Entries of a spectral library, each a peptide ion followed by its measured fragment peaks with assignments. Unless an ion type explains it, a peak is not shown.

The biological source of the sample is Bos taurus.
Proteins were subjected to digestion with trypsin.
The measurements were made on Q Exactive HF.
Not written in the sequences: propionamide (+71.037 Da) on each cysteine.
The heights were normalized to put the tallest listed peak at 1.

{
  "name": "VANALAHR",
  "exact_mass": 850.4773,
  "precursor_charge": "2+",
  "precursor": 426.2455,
  "mass": [72.081,86.097,87.056,110.071,143.118,158.092,171.113,175.119,185.129,186.087,256.165,257.124,284.171,285.156,299.172,312.175,332.681,341.192,356.193,368.199,376.713,383.215,496.298,567.335,664.345,681.378,735.397,752.418],
  "rel": [1.000,0.135,0.124,0.250,0.360,0.064,0.248,0.196,0.021,0.110,0.051,0.046,0.038,0.099,0.032,0.088,0.033,0.083,0.060,0.044,0.135,0.260,0.233,0.161,0.033,0.272,0.027,0.128],
  "ann": ["immonium V","immonium L/I","immonium N","immonium H","a2+","y1-NH3+","b2+","y1+","AL internal","AN internal","ALA internal","ANA internal","y5++","b3+","NAL internal","y2+","y6-NH3++","y6++","b4+","y7-NH3++","y7++","y3+","y4+","y5+","y6-NH3+","y6+","y7-NH3+","y7+"]
}
Match probability: 99%

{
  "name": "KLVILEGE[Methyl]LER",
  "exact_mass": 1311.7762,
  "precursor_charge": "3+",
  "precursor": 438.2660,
  "mass": [102.055,173.091,175.119,201.087,215.139,243.133,271.651,304.161,323.242,341.252,417.246,426.341,454.338,539.429,560.302,567.421,617.326,728.352,746.364],
  "rel": [0.754,0.158,0.558,0.133,0.098,0.112,0.103,0.379,0.132,0.120,0.854,0.164,0.714,0.093,0.184,0.499,1.000,0.245,0.294],
  "ann": ["immonium E","GE[Methyl]-CO internal","y1+","GE[Methyl] internal","LE-CO internal","LE internal","y4-H2O++","y2+","b3-H2O+","b3+","y3+","a4+","b4+","a5+","y4+","b5+","y5+","y6-H2O+","y6+"]
}
Match probability: 90%

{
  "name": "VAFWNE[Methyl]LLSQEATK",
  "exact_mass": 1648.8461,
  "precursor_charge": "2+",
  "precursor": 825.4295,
  "mass": [120.081,129.102,130.086,143.118,147.113,159.091,171.112,173.129,201.124,216.098,248.162,258.107,306.159,318.180,319.194,334.154,345.140,444.189,576.301,601.285,663.331,761.368,776.410,889.499,1032.553,1146.593,1332.677,1479.762],
  "rel": [1.000,0.418,0.164,0.154,0.238,0.383,0.327,0.077,0.180,0.074,0.084,0.074,0.130,0.191,0.094,0.171,0.098,0.085,0.088,0.129,0.589,0.089,0.474,0.394,0.263,0.495,0.225,0.079],
  "ann": ["immonium F","y1-H2O+","y1-NH3+","a2+","y1+","immonium W","b2+","LS-CO internal","LS internal","SQ internal","y2+","NE[Methyl] internal","FW-CO internal","b3+","y3+","FW internal","SQE internal","WNE[Methyl] internal","y5+","b5-NH3+","y6+","b6+","y7+","y8+","y9+","y10+","y11+","y12+"]
}
Match probability: 90%